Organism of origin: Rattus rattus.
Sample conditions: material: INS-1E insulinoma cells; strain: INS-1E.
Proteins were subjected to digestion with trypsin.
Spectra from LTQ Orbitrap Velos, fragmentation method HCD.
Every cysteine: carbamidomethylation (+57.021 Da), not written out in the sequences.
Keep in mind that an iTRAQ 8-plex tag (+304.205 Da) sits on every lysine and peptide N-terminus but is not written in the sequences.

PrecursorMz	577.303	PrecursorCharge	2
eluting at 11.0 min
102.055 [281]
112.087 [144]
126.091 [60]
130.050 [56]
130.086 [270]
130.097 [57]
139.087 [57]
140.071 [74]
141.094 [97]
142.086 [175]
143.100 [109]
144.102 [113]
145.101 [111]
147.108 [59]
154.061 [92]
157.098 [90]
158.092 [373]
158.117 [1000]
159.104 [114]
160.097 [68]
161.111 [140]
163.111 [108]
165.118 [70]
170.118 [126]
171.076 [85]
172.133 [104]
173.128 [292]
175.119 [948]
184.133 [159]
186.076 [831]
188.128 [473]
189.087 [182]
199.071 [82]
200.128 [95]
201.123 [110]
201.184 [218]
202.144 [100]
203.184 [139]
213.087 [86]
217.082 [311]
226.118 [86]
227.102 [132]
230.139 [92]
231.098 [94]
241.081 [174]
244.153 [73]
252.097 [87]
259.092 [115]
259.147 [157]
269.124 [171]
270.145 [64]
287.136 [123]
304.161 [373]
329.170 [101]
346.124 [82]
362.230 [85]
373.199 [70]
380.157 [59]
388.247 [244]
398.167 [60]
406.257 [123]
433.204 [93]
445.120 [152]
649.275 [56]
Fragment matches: y1 +R 175.119, y2 +E 304.161, y3 +E 433.204, y5 +SE 649.275, b1 +T 406.257, y1-NH3 158.092, y2-NH3 287.136, imm(E) 102.055, imm(R-NH3) 112.087
Assignment: TVSEEER - high, 99%
Theoretical neutral mass: 1152.5929 Da | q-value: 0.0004 | From protein: Myosin light chain kinase, smooth muscle (Mylk, D3ZFU9) | Position in protein: 933-939 | Order not shown by the fragments: S3-E4